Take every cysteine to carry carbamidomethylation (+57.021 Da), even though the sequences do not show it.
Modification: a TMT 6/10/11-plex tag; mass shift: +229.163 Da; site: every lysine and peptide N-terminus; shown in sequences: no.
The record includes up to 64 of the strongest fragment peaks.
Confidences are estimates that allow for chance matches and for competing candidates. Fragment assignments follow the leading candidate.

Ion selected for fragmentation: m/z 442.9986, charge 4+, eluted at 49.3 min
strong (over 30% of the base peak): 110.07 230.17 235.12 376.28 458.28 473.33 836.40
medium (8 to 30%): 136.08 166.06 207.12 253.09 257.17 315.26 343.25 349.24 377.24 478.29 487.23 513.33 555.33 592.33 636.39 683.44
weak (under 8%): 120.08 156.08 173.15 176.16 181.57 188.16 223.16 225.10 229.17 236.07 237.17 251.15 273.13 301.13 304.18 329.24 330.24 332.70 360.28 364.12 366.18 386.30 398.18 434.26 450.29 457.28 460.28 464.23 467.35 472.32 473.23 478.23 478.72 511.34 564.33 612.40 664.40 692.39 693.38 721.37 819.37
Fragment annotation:
H immonium: 110.07
cleaved tag: 230.17
y1: 376.28
b5: 836.40
y2: 513.33
b1: 377.24
y2(2+): 257.17
b6(2+): 487.23
a1: 349.24
b2: 478.29
b3: 592.33
internal DH: 253.09
y4: 683.44
y3: 612.40
F immonium: 120.08
internal HL-28: 223.16
internal HL: 251.15
b5-17: 819.37
b2-18: 460.28
b4: 721.37
internal DHL: 366.18
a2: 450.29
b6-17(2+): 478.72
a3: 564.33
b6-18(2+): 478.23
internal DH-28: 225.10
a4: 693.38
Best match: FTNEDHLAVHK
Est. probability: 99%
Precursor mass error: -1.2 ppm | Explained intensity: 56% | Cleavages seen: 10 of 10

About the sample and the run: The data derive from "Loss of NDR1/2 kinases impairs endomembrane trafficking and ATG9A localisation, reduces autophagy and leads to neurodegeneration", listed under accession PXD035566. The sample comes from Mus musculus. Experimental condition: strain: C57BL/6J background; material: hippocampus; time: postnatal day 20; extract: total proteome (phospho-enrichment flow-through), high-pH reversed-phase fraction; tmt mix: 5 control and 5 Ndr1/2 double knockout hippocampi; fraction: high-pH fraction 4. Digested with trypsin. Acquisition details: instrument Orbitrap Eclipse, fragmentation HCD.